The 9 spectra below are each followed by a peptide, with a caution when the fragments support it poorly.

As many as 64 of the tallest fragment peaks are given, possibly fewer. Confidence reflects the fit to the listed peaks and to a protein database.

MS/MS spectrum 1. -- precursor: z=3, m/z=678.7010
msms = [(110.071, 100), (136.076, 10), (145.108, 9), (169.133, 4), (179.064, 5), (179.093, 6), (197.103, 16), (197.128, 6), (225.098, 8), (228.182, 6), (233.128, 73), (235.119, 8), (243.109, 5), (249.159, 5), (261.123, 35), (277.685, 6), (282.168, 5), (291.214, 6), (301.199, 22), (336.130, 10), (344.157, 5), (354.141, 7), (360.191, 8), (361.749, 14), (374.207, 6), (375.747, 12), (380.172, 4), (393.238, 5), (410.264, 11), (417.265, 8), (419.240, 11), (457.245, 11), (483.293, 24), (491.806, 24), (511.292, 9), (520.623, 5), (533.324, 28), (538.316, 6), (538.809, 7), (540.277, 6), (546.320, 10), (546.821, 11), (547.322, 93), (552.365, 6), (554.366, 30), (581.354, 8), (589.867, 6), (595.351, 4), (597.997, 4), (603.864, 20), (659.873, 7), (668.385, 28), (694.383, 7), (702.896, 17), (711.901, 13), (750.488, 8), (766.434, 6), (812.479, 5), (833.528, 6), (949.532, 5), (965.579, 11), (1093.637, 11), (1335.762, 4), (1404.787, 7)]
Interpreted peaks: no assignments
Proposed peptide: unknown

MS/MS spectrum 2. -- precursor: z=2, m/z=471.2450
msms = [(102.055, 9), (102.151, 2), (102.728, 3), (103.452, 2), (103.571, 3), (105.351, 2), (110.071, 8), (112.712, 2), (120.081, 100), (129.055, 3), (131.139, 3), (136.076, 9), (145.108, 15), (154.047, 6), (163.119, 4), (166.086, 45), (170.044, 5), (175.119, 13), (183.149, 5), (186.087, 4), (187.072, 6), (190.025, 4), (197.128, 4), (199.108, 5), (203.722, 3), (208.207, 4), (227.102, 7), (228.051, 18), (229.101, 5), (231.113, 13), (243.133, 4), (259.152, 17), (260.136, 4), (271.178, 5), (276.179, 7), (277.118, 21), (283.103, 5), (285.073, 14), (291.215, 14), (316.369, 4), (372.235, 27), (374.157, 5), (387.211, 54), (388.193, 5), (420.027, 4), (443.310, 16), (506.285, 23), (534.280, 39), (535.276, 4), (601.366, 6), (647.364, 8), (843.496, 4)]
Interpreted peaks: no assignments
Proposed peptide: no reliable match

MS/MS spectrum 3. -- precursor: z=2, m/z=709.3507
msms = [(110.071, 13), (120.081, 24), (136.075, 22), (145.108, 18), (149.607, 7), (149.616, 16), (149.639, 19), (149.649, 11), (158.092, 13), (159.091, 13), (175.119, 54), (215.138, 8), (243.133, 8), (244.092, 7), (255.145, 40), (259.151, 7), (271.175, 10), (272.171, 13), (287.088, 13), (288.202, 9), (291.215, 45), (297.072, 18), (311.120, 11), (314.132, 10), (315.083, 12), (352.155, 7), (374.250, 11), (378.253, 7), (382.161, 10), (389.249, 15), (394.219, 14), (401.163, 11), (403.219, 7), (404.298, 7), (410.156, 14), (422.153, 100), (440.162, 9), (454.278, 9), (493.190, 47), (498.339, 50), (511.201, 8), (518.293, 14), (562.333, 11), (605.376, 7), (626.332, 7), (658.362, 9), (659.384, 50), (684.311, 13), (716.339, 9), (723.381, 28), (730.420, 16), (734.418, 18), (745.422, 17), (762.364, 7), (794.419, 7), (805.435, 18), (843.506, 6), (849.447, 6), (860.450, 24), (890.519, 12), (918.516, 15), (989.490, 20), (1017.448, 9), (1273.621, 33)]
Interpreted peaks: no assignments
Proposed peptide: unknown

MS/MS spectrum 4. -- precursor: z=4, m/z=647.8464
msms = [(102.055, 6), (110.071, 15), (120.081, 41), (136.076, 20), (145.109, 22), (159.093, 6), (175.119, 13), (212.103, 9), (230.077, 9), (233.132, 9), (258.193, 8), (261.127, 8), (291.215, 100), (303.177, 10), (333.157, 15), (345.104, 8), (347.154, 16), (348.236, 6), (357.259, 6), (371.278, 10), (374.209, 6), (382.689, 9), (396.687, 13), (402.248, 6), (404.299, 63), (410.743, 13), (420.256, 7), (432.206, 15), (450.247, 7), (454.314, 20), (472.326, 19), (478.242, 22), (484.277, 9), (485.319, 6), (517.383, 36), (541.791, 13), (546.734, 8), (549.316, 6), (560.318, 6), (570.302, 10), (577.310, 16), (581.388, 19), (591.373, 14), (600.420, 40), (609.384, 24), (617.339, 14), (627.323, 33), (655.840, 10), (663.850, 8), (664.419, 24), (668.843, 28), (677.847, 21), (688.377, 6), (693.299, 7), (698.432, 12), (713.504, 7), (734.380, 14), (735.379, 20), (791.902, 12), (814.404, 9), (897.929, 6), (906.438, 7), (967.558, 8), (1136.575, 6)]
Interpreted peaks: no assignments
Proposed peptide: none found

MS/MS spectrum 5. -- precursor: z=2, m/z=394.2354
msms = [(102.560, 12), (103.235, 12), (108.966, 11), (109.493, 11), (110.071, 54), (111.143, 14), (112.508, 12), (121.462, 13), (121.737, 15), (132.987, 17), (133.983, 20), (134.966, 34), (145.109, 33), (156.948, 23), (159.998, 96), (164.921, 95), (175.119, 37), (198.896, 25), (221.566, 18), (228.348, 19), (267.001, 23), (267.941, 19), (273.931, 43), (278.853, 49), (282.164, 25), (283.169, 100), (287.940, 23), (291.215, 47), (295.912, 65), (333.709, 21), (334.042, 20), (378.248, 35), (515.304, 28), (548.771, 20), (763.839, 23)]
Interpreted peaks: no assignments
Proposed peptide: no reliable match

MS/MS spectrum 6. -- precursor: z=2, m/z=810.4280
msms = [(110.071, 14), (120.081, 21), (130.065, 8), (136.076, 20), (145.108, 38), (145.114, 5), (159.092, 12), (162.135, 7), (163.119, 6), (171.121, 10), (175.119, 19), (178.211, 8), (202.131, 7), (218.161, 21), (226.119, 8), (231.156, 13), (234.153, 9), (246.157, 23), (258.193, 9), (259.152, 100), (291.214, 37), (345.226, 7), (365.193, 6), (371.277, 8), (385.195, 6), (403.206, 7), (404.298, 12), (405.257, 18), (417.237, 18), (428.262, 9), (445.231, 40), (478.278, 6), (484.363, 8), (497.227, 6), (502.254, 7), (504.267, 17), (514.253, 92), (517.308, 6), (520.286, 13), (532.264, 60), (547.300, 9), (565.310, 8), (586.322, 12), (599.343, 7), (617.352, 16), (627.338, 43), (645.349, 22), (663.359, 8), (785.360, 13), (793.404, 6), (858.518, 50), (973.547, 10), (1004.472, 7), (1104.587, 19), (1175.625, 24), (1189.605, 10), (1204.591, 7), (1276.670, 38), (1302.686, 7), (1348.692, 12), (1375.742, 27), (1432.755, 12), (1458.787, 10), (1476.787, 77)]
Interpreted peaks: no assignments
Proposed peptide: unassigned

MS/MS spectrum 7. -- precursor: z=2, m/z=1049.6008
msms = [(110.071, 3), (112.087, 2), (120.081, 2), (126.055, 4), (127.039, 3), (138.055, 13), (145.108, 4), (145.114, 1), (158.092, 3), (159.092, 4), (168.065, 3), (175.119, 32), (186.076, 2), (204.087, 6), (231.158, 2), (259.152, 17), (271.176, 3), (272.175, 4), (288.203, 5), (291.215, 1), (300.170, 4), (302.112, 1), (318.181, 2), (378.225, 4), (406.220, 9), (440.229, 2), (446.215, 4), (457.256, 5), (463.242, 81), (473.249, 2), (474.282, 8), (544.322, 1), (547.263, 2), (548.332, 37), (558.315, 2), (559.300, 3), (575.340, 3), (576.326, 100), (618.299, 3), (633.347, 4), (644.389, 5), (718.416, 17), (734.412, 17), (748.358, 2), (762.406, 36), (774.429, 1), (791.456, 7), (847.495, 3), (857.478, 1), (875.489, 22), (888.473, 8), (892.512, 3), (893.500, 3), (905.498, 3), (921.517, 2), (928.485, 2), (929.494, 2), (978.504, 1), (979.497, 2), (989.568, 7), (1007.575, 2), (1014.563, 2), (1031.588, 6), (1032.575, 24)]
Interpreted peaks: no assignments
Proposed peptide: unidentified

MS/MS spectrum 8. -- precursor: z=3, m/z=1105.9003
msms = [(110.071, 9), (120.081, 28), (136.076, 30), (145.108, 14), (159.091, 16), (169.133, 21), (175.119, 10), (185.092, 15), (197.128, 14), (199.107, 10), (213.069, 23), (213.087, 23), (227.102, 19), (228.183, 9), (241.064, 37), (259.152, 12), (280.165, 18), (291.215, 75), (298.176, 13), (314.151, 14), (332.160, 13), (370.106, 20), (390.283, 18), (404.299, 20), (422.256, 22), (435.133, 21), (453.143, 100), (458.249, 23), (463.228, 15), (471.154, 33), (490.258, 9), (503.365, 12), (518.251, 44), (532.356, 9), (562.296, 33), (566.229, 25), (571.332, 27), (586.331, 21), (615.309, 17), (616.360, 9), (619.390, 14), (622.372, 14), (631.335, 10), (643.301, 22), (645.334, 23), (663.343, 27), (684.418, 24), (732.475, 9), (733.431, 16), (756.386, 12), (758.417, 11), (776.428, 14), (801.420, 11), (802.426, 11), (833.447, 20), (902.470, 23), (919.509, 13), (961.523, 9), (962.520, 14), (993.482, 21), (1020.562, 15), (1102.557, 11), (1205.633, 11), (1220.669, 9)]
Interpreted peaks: no assignments
Proposed peptide: no confident match

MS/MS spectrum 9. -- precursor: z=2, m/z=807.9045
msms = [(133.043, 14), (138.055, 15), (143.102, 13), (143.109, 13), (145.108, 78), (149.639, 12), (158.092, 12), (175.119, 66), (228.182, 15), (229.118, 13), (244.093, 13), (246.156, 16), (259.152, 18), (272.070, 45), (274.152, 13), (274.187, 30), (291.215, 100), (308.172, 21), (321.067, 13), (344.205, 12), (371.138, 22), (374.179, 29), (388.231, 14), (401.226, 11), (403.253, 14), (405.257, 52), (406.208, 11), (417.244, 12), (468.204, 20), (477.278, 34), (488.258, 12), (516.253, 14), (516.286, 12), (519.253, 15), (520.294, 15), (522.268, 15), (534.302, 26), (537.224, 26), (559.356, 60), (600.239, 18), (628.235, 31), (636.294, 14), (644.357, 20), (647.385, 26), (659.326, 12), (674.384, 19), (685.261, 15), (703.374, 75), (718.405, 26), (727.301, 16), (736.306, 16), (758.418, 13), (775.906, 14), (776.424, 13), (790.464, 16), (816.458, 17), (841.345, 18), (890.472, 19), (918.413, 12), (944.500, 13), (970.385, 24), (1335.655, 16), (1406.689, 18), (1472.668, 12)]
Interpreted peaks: no assignments
Proposed peptide: no reliable match

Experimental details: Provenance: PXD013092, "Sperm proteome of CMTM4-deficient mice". This one is from Mus musculus. Conditions of this sample: material: sperm; itraq mix: Cmtm4 knockout and wild type. Peptides were generated by digestion with trypsin. Measured on Q Exactive.